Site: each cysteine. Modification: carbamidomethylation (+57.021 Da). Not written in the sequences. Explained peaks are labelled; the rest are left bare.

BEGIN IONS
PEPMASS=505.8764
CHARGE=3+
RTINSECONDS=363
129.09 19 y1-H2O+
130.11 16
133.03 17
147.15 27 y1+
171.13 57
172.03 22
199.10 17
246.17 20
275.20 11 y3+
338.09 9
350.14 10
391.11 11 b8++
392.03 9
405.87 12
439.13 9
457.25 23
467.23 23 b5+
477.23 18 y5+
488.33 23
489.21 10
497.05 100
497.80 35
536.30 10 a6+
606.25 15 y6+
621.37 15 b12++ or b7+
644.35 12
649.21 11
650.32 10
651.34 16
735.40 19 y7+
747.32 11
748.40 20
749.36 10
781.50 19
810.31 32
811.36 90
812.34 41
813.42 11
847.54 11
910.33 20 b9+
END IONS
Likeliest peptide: NHAGSPGCEESDAGK (0.99)
Mods: only the fixed ones
Mass error: +1.2 ppm
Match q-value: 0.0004

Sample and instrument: Organism of origin: Homo sapiens. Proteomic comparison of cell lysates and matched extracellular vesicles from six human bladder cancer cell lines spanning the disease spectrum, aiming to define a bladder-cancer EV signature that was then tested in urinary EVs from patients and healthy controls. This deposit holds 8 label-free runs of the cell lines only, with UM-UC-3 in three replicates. Digestion enzyme: trypsin. Instrument: Orbitrap Eclipse, HCD. Fragment m/z values are accurate only to about 0.5.